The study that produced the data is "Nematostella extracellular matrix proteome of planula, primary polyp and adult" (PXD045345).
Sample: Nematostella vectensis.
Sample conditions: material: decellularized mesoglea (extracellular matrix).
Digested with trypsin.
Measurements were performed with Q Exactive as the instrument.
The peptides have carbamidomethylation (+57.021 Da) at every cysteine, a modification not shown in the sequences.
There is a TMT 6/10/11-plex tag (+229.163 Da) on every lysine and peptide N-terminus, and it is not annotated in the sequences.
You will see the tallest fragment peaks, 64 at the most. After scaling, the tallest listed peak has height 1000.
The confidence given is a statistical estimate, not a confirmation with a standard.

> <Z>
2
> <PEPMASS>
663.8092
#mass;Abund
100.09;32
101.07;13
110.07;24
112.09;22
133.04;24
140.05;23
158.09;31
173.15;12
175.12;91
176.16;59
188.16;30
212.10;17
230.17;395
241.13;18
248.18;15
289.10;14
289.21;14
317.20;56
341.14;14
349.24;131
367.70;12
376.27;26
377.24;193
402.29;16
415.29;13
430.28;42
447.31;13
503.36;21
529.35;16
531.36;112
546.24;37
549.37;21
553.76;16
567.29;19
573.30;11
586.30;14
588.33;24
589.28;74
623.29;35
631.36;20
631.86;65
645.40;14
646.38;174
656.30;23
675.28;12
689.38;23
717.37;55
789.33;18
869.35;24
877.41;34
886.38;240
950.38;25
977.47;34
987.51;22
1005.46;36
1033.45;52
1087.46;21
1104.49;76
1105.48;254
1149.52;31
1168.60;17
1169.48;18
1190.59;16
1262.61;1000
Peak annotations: 175.12 -> y1 | 950.38 -> y7 | 377.24 -> b1 | 588.33 -> b3 | 717.37 -> b4 | 877.41 -> b5 | 1005.46 -> b6 | 158.09 -> y1-NH3 | 546.24 -> y4-CH4SO | 675.28 -> y5-CH4SO | 789.33 -> y6-CH4SO | 886.38 -> y7-CH4SO | 349.24 -> a1 | 689.38 -> a4 | 977.47 -> a6 | 101.07 -> immonium Q | 112.09 -> immonium R-NH3 | 133.04 -> immonium C(cam) | 230.17 -> tag ion
Peptide: FPNECQM(+15.99)R
Estimated probability: 99%
Mods: oxidation on M7 | Elemental formula: C52[13C]4H88N15[15N]O17S2 | Theoretical neutral mass: 1325.6059 Da | Matched intensity: 35% | Bond coverage: 6 of 7 | Protein's organism: Nematostella vectensis | Measured neutral mass: 1325.604 Da | Residues the ladder does not order: P2-N3